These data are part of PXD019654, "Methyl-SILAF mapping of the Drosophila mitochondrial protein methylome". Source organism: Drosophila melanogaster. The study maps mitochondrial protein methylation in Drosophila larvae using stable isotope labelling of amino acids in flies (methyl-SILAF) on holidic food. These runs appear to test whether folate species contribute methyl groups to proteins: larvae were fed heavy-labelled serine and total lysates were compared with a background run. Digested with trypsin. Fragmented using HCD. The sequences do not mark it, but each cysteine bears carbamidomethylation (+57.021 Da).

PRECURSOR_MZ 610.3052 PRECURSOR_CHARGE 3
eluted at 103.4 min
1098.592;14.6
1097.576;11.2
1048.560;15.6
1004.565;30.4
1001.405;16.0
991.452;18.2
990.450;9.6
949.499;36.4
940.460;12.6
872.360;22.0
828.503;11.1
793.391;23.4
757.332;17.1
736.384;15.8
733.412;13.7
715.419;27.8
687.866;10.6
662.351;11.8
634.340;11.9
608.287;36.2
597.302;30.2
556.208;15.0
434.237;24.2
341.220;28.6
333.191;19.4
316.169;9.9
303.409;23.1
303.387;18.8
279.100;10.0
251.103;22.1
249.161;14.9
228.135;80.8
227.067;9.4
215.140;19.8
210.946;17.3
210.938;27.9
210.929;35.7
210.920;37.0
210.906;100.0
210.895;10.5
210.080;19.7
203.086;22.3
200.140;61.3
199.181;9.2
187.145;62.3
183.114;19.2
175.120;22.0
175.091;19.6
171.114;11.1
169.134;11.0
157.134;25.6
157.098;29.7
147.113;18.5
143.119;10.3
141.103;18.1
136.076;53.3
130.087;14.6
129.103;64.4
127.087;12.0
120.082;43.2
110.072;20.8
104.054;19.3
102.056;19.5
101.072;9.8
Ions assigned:
m/z 136.076: immonium Y
m/z 608.287: b11-NH3²⁺
m/z 597.302: y5
m/z 715.419: b7
m/z 434.237: y4
m/z 872.360: y7
m/z 175.120: y1
m/z 102.056: immonium E
m/z 333.191: y3
m/z 104.054: immonium M
m/z 757.332: y6
m/z 1001.405: y8
m/z 828.503: b8
m/z 169.134: b3-H2O²⁺
ID: KLLTMAGIEDCYTSAR
Match probability: 99%
PTMs: only the fixed ones; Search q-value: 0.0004; Protein's organism: Drosophila melanogaster